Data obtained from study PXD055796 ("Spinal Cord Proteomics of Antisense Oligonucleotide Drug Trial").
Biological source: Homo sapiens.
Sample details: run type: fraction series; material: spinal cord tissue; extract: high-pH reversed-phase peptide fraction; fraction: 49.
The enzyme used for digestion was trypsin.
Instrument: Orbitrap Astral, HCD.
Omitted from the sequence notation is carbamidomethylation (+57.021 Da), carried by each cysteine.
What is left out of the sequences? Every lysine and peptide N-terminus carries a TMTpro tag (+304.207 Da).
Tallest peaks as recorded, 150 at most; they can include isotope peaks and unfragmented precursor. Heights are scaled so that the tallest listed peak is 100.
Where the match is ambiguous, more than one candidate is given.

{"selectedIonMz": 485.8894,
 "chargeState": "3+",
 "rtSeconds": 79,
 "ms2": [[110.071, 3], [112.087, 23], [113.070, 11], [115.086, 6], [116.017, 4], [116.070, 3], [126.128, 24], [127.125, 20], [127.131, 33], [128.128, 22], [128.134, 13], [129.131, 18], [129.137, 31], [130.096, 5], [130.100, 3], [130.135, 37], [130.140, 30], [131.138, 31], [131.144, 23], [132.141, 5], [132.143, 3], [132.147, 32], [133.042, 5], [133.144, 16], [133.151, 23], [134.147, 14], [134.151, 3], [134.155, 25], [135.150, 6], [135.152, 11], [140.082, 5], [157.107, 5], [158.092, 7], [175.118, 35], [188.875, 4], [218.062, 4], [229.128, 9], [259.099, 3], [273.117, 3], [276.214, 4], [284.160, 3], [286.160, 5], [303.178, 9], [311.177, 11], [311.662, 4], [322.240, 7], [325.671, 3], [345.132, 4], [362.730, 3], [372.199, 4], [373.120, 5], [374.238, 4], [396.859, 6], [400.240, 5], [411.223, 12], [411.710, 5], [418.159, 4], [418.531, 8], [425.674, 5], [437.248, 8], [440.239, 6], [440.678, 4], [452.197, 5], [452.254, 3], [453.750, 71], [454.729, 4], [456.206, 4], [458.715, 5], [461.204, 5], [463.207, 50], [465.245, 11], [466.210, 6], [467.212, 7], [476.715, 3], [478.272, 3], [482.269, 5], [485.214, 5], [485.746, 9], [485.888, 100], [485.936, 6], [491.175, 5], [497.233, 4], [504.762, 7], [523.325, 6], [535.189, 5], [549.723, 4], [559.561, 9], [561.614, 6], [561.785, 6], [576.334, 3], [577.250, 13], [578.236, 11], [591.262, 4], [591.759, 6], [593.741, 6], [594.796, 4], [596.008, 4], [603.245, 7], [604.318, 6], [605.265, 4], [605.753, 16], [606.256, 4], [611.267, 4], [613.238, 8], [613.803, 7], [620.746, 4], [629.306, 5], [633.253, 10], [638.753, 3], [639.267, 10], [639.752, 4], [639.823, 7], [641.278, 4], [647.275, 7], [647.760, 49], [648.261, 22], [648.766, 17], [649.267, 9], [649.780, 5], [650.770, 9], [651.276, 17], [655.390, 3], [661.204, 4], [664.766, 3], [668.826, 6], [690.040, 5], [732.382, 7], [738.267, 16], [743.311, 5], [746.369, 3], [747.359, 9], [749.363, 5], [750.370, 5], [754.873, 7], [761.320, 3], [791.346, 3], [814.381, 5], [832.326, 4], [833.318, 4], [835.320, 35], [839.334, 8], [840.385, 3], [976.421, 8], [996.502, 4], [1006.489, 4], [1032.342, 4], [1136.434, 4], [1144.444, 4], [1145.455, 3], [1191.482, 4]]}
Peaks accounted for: 175.118 [y1] | 303.178 [y3] | 463.207 [y4] | 578.236 [y5] | 738.267 [y6] | 835.320 [y7] | 418.159 [y7++] | 465.245 [b1] | 311.177 [b2++] | 497.233 [b5++] | 577.250 [b6++] | 605.753 [b7++] | 641.278 [b8++] | 157.107 [y1-H2O] | 158.092 [y1-NH3] | 229.128 [y2-NH3] | 604.318 [b2-NH3] | 437.248 [a1] | 485.888 [p+++] | 373.120 [int PCD] | 661.204 [int PCDCGA] | 112.087 [immonium R-NH3] | 133.042 [immonium C(cam)] | 126.128 [reporter ion] | 127.125 [reporter ion] | 127.131 [reporter ion] | 128.128 [reporter ion] | 128.134 [reporter ion] | 129.131 [reporter ion] | 129.137 [reporter ion] | 130.135 [reporter ion] | 130.140 [reporter ion] | 131.138 [reporter ion] | 131.144 [reporter ion] | 132.141 [reporter ion] | 132.143 [reporter ion] | 132.147 [reporter ion] | 133.144 [reporter ion] | 133.151 [reporter ion] | 134.147 [reporter ion] | 134.151 [reporter ion] | 134.155 [reporter ion] | 135.150 [reporter ion] | 135.152 [reporter ion] | 606.256 [b7++ isotope]
Interpretation: CRPCDCGAR
Certainty: very strong
Molecular formula: C49[13C]7H95N19[15N]2O18S3
Intensity explained: 54%
Cleavages seen: 8 of 8
Source protein: Laminin subunit alpha-5 (LAMA5, O15230)
Location: 1481-1489
Organism: Homo sapiens